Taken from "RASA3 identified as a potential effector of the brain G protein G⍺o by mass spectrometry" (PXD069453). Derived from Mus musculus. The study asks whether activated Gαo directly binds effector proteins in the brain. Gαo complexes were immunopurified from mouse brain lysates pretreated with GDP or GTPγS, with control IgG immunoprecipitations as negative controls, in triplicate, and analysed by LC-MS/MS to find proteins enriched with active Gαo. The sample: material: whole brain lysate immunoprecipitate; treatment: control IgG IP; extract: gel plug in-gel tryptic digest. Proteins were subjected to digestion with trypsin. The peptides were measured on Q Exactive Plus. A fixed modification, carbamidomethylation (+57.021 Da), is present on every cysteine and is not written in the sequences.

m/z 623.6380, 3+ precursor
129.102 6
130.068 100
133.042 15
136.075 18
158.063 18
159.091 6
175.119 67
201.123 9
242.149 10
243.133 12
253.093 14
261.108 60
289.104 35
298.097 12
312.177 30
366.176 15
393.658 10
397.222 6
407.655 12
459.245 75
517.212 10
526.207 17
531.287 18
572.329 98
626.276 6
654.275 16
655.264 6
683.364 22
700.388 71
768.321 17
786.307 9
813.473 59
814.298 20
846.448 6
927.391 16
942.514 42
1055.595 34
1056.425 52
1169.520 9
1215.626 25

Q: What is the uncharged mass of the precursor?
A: 1867.892 Da, the result of (m/z minus 1.00728) times 3.

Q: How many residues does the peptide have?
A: Length: 14 residues.

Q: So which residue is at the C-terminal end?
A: Arginine, i.e. R.

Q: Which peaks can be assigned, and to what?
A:
- y1, 175.119
- y2, 312.177
- y3, 459.245
- y4, 572.329
- y5, 700.388
- y6, 813.473
- y7, 942.514
- y8, 1055.595
- y9, 1215.626
- b1, 158.063
- b2, 289.104
- b4, 517.212
- b5, 654.275
- b6, 814.298
- b6 2+, 407.655
- b7, 927.391
- b8, 1056.425
- b9, 1169.520
- y5-NH3, 683.364
- a1, 130.068
- a2, 261.108
- a5, 626.276
- a6, 786.307
- int. LQ, 242.149
- int. LE, 243.133
- int. DH, 253.093
- int. HC, 298.097
- int. LDH, 366.176
- int. LDHC, 526.207
- imm(C(cam)), 133.042

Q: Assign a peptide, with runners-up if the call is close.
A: (+26)-MMLDHCLELQLFHR, high

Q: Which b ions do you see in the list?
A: b1, b2, b4, b5, b6, b7, b8 and b9.

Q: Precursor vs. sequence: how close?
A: That is an error of +1.4 ppm, since the calculated m/z is 623.6371.

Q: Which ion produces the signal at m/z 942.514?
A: m/z 942.514, ion y7, the last 7 residues (ELQLFHR), charge 1+.

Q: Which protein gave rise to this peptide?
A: Spectrin alpha chain, non-erythrocytic 1 (Sptan1, P16546), residues 1439 to 1452.